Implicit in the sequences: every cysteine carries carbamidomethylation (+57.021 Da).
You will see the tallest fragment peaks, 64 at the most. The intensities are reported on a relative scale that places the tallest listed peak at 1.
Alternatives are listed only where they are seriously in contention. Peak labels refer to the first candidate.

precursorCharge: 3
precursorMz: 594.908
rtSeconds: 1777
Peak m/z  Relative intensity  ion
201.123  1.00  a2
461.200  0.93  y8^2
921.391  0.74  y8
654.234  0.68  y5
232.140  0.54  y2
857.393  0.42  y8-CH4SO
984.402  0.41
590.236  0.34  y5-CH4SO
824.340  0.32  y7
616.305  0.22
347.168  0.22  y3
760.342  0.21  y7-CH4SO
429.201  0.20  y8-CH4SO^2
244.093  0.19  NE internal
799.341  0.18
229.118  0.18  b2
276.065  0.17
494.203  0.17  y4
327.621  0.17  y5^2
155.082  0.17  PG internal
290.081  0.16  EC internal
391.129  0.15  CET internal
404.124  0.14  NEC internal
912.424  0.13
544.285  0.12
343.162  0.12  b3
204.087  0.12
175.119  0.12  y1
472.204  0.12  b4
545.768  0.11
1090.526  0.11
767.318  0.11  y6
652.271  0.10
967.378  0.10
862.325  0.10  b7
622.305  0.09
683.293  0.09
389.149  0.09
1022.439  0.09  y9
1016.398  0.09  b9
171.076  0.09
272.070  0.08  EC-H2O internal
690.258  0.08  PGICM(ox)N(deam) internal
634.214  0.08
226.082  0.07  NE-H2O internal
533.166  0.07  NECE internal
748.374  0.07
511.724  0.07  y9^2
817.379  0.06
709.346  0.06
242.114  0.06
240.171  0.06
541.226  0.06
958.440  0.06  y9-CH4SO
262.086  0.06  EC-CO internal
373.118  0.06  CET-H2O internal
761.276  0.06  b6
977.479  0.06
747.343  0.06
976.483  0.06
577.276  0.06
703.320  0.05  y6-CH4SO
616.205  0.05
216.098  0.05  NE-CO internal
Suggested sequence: DINECETPGICM(ox)N(deam)GR (0.99)
Modifications: oxidation on M12 and deamidation on N13
Calculated mass: 1781.7019 Da
Matched intensity: 74%
Measured neutral mass: 1781.702 Da
Order not fixed by the main ion series: D1-I2, C5-E6

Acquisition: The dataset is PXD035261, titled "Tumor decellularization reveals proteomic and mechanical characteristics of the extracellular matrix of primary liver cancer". The specimen is from Homo sapiens. Protease: trypsin. These are HCD spectra acquired on Orbitrap Fusion Lumos.